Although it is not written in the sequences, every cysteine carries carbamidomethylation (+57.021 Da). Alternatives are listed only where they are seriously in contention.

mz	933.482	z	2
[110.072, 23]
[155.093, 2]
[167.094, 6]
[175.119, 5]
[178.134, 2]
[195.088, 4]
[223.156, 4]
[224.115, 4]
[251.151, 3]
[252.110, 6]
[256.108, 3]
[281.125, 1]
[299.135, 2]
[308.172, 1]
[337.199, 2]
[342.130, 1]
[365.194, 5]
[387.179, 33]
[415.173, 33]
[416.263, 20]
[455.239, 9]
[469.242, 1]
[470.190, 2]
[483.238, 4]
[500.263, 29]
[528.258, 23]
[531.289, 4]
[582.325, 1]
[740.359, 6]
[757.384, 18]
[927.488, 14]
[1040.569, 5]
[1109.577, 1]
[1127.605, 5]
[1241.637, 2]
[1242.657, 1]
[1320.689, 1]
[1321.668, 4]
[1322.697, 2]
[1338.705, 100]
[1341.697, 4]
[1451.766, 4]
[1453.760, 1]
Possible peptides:
1. YGGHLPNSIGIPEDQLR (prob. 99%)
Molecular formula: C82H128N24O26; Theoretical neutral mass: 1864.9432 Da; Intensity explained: 93%; Source protein: Class II fructose-1,6-bisphosphate aldolase (fba, A0A0B7GVL6); Protein positions: 250-266; Measured neutral mass: 1864.949 Da; Residues whose order the peaks leave open: Y1-H4, G10-I11, P12-E13, Q15-L16
Interpreted peaks:
[110.072, 23] "Imm-H"
[155.093, 2] "unknown"
[167.094, 6] "GH-CO internal"
[175.119, 5] "y1"
[178.134, 2] "unknown"
[195.088, 4] "GH internal"
[223.156, 4] "HL-CO internal"
[224.115, 4] "unknown"
[251.151, 3] "HL internal"
[252.110, 6] "GGH internal"
[256.108, 3] "unknown"
[281.125, 1] "PNS-H2O internal"
[299.135, 2] "PNS internal"
[308.172, 1] "GHL internal"
[337.199, 2] "unknown"
[342.130, 1] "PED internal"
[365.194, 5] "GGHL internal"
[387.179, 33] "a4"
[415.173, 33] "b4"
[416.263, 20] "y3"
[455.239, 9] "y8-H2O(2+)"
[469.242, 1] "PNSIG internal"
[470.190, 2] "PEDQ internal"
[483.238, 4] "unknown"
[500.263, 29] "a5"
[528.258, 23] "b5"
[531.289, 4] "y4"
[582.325, 1] "PNSIGI internal"
[740.359, 6] "y6-NH3"
[757.384, 18] "y6"
[927.488, 14] "y8"
[1040.569, 5] "y9"
[1109.577, 1] "b11"
[1127.605, 5] "y10"
[1241.637, 2] "y11"
[1242.657, 1] "unknown"
[1320.689, 1] "y12-H2O"
[1321.668, 4] "y12-NH3"
[1322.697, 2] "unknown"
[1338.705, 100] "y12"
[1341.697, 4] "unknown"
[1451.766, 4] "unknown"
[1453.760, 1] "unknown"

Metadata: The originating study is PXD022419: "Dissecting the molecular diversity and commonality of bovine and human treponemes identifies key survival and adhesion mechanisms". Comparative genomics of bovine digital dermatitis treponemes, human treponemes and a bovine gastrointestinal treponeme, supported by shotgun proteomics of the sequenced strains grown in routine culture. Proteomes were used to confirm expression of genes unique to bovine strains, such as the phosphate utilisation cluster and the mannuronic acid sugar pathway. Sample details: material: cell pellet. Peptides were generated by digestion with trypsin. Instrument for these spectra: Q Exactive.